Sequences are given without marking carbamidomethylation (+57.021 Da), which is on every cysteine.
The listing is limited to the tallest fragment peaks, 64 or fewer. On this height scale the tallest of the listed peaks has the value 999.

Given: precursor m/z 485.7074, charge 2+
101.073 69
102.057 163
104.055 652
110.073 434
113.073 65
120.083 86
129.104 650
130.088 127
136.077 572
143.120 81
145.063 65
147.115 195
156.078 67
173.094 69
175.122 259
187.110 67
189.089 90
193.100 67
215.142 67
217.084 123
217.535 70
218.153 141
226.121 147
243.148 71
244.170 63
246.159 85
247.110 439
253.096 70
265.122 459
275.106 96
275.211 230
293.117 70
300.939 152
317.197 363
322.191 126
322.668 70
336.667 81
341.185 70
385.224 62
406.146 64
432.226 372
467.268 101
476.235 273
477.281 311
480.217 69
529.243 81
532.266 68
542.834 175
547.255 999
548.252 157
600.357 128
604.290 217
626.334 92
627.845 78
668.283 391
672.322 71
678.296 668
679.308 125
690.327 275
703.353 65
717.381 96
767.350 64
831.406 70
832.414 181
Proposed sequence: EYMDDAAR
P(correct): 99%
Mods: none; Chemical formula: C39H59N11O16S; Intensity explained: 41%; Measured neutral mass: 969.400 Da; Residues whose order the peaks leave open: E1-Y2
Peak annotations:
y1: 175.12
y2: 246.16
y3: 317.20
y4: 432.23
y5: 547.26
y6: 678.30
b2: 293.12
y5-H2O: 529.24
b2-H2O: 275.11
b3-H2O: 406.15
a1: 102.06
a2: 265.12
Imm-M: 104.06
Imm-Y: 136.08
Further peaks fit a co-eluting peptide: LRDM[Oxidation]TGVGMM[Oxidation]DAK (3+, m/z 486.23): y1 147.12, y2 218.15, b3 385.22, y4 480.22, b4 532.27, y6 668.28, y7 767.35

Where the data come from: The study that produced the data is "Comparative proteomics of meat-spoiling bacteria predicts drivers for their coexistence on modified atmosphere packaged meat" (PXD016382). Conditions of this sample: material: bacterial cells; medium: meat simulation medium; time: exponential growth phase. Proteins were cut into peptides with trypsin. Measured on Q Exactive HF-X (HCD).